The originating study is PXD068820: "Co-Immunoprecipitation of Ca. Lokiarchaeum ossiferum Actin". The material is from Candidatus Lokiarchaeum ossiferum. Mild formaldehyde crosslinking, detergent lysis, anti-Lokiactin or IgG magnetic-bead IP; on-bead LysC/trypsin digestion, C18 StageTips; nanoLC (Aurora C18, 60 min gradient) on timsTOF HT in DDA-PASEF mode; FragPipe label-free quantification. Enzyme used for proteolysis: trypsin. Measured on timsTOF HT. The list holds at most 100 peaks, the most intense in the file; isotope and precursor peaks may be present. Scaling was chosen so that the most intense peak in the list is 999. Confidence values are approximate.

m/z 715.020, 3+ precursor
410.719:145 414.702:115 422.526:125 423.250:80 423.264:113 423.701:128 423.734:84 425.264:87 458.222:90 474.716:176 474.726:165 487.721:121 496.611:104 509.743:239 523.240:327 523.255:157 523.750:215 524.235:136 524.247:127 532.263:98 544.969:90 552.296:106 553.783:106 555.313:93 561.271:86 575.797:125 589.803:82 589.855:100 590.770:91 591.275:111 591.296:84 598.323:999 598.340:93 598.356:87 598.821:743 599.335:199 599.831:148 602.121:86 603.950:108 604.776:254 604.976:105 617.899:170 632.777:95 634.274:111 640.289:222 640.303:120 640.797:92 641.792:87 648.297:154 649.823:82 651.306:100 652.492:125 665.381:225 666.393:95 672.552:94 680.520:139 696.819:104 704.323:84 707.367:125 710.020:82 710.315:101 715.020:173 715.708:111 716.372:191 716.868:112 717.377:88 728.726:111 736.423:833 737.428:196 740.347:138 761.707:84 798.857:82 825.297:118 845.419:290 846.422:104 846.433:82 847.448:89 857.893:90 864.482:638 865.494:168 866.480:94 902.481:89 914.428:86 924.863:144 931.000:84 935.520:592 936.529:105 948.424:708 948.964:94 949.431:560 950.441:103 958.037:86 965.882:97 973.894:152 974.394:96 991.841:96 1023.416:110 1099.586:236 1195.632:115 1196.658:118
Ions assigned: 423.264 y3; 552.296 y4; 665.381 y5; 736.423 y6; 864.482 y7; 935.520 y8; 1195.632 y10; 598.323 y10^2; 649.823 y11^2; 845.419 b7; 948.424 b8; 474.716 b8^2; 523.240 b9^2; 604.776 b10^2; 640.289 b11^2; 704.323 b12^2; 847.448 y7-NH3; 423.734 y7-H2O^2; 589.803 y10-NH3^2; 414.702 b7-NH3^2; 715.020 prec^3; 598.821 y10^2 M+1; 640.797 b11^2 M+1; 737.428 y6 M+1; 846.422 b7 M+1; 865.494 y7 M+1; 936.529 y8 M+1; 949.431 b8 M+1; 950.441 b8 M+2
Proposed peptides:
- ADRIPYECPYAQAIEIYK	99%
Matched intensity: 50% | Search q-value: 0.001 | Protein match: Tetratricopeptide repeat protein (NEF87_004034, A0ABY6HYW2) | Protein's organism: Candidatus Lokiarchaeum | Precursor neutral mass: 2142.038 Da | Residues whose order the peaks leave open: A1-E7, I16-K18